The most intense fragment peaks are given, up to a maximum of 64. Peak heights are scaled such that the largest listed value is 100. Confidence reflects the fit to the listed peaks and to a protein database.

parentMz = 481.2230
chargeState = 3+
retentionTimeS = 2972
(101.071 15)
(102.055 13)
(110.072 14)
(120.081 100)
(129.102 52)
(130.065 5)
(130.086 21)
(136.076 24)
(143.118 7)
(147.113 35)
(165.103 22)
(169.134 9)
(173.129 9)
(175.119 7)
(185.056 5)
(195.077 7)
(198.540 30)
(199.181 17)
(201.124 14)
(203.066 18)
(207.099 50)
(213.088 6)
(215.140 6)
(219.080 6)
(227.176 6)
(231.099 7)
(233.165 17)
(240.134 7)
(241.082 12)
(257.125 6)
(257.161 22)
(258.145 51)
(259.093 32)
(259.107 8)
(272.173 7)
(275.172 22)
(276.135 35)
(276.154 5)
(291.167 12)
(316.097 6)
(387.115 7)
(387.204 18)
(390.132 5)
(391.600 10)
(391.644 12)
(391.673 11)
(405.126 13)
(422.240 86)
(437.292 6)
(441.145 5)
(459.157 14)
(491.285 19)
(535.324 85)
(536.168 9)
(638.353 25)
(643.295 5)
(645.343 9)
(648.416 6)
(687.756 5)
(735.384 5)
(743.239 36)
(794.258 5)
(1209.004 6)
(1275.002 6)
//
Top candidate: EEMSDSDIIFQK
Reliability: confident, 99%
PTMs: none | Molecular formula: C61H96N14O24S | Theoretical neutral mass: 1440.6443 Da | From protein: Cytoplasmic filament protein A (cfpA, Q9RR47) | Neutral mass: 1440.647 Da | Order taken from the database: S4-D7
Fragment assignments:
120.081 → immonium F
422.240 → y3
535.324 → y4
129.102 → y1-H2O
258.145 → y2-NH3
147.113 → y1
276.135 → internal FQ
259.093 → b2
257.161 → y2-H2O
275.172 → y2
130.086 → y1-NH3
203.066 → internal SD
199.181 → internal II-CO
101.071 → immonium Q
459.157 → b4-H2O
405.126 → internal SDSD
102.055 → a1
241.082 → b2-H2O
231.099 → a2
219.080 → internal MS
227.176 → internal II
390.132 → b3
794.258 → b7
185.056 → internal SD-H2O

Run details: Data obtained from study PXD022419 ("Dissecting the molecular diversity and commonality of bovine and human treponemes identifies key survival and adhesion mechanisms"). Experimental condition: organism: Treponema phagedenis; material: cell pellet. Peptides were generated by digestion with trypsin. Source instrument: Q Exactive.